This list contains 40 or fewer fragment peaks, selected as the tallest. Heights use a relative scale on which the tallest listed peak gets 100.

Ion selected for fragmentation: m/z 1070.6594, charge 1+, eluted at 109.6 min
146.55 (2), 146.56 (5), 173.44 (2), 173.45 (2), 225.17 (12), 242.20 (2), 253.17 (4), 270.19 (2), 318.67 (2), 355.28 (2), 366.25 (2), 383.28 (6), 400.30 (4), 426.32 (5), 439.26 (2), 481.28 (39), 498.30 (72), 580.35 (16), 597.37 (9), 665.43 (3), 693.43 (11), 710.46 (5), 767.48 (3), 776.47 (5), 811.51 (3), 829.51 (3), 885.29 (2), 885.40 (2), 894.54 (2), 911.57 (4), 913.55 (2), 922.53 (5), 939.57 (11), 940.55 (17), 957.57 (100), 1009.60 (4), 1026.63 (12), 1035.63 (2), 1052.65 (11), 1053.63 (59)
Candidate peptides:
1. RIIDVITQI (confident, 99%)
Formula: C48H87N13O14; Error: +2.4 ppm; Explained intensity: 56%; Bonds covered: 7 of 8; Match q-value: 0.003; From protein: B2 bradykinin receptor (BDKRB2, P30411); Position in protein: 308-316; Species: Homo sapiens; Observed mass: 1069.652 Da; Order not fixed by the main ion series: R1-I2
What each peak is:
146.55 2 ?
146.56 5 ?
173.44 2 ?
173.45 2 ?
225.17 12 ?
242.20 2 a2
253.17 4 ?
270.19 2 b2
318.67 2 ?
355.28 2 a3
366.25 2 ?
383.28 6 b3
400.30 4 ?
426.32 5 ?
439.26 2 ?
481.28 39 b4-NH3
498.30 72 b4
580.35 16 b5-NH3
597.37 9 b5
665.43 3 ?
693.43 11 b6-NH3
710.46 5 b6
767.48 3 ?
776.47 5 ?
811.51 3 b7
829.51 3 ?
885.29 2 ?
885.40 2 ?
894.54 2 ?
911.57 4 a8
913.55 2 ?
922.53 5 b8-NH3
939.57 11 b8
940.55 17 ?
957.57 100 ?
1009.60 4 ?
1026.63 12 ?
1035.63 2 ?
1052.65 11 prec-H2O
1053.63 59 prec-NH3

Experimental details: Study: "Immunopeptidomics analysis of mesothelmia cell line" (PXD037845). organism=Homo sapiens. These peptides were analyzed without prior protease digestion. Spectra from Orbitrap Fusion.